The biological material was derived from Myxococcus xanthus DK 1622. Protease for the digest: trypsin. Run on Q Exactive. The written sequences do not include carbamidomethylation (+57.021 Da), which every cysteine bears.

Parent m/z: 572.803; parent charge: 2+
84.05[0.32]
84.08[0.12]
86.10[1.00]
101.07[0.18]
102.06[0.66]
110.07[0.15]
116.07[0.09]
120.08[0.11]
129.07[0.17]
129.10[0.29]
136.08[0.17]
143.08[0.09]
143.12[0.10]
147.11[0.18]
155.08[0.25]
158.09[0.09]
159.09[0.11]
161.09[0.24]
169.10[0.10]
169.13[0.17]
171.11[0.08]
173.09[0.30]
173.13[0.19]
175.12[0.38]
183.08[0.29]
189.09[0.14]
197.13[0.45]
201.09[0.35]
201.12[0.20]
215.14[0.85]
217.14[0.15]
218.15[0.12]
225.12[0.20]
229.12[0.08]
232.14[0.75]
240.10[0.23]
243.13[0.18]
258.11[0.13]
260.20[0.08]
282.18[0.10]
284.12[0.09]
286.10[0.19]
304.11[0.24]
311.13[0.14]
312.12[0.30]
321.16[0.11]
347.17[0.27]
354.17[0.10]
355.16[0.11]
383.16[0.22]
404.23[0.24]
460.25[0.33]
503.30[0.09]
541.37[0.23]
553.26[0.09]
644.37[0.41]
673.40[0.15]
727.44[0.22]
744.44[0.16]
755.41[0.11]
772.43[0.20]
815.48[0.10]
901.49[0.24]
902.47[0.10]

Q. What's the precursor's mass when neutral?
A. 1143.591 Da, where the mass equals 2 times (m/z − 1.00728).

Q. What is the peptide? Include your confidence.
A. EAEAAVAVWAK
Confidence: 99%

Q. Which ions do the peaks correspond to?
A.
84.05 imm E-H2O
84.08 imm K-NH3
102.06 a1
129.10 y1-H2O
147.11 y1
159.09 imm W
173.09 a2
183.08 b2-H2O
201.09 b2
201.12 y2-NH3
218.15 y2
312.12 b3-H2O
383.16 b4-H2O
404.23 y3
503.30 y4
553.26 b6-H2O
673.40 y6
744.44 y7
815.48 y8

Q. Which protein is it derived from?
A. Dipeptidyl-peptidase (MXAN_2498, Q1D9F6), residues 347 to 357.

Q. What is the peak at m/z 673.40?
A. The peak at m/z 673.40 is the ion y6, which here means the last 6 residues (VAVWAK), charge 1+.

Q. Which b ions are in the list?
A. b2.